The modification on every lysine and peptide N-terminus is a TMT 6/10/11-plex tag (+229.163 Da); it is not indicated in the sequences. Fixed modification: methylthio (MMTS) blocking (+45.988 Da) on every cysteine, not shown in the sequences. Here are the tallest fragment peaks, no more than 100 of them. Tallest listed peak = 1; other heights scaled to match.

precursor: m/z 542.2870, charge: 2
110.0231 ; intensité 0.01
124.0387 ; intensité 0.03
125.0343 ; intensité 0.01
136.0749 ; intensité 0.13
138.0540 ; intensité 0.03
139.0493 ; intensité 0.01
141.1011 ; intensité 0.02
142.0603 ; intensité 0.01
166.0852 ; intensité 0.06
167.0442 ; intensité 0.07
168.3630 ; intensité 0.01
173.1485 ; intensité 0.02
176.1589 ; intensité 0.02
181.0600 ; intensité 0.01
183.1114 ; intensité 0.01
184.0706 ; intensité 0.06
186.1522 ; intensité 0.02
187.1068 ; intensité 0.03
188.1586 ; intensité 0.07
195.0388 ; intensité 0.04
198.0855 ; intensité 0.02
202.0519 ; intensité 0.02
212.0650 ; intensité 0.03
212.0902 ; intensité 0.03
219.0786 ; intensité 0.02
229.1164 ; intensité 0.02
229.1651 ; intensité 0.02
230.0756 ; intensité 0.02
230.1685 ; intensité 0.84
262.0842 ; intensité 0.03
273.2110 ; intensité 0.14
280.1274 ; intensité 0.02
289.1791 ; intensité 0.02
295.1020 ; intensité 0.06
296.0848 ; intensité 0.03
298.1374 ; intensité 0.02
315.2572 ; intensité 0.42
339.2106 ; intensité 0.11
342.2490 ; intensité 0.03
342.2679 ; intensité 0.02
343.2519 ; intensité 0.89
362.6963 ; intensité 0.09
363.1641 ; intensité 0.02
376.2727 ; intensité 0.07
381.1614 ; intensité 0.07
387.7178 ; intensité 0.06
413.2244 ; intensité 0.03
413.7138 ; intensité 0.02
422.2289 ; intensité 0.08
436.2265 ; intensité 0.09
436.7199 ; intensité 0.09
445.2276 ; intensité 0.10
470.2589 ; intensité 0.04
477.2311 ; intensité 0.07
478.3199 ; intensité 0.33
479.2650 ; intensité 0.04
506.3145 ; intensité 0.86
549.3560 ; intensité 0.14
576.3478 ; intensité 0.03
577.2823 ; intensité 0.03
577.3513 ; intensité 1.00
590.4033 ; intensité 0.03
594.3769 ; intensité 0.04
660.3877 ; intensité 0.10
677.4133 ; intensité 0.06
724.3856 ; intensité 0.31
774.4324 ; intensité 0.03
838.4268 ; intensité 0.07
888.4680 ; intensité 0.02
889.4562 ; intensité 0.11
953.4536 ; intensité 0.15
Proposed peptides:
  LYAM[Oxidation]NNI, highly likely, 95%
Calculated mass: 1082.5633 Da | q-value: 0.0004
Fragment matches: 577.3513 is b3 | 343.2519 is b1 | 506.3145 is b2 | 230.1685 is intact tag | 315.2572 is a1 | 478.3199 is a2 | 724.3856 is b4 | 549.3560 is a3 | 136.0749 is imm(Y) | 660.3877 is b4-CH4SO | 838.4268 is b5 | 774.4324 is b5-CH4SO | 262.0842 is int M[Oxidation]N | 888.4680 is b6-CH4SO | 219.0786 is int AM[Oxidation] | 229.1164 is y2-NH3

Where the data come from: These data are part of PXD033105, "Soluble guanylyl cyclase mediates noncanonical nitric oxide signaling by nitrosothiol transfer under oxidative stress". The study's record names Mus musculus and Rattus norvegicus. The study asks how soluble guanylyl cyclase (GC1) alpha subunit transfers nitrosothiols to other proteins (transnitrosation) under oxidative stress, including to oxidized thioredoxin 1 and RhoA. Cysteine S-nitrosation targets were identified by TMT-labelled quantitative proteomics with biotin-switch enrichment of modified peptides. The enzyme used for digestion was trypsin. Instrument: Q Exactive HF.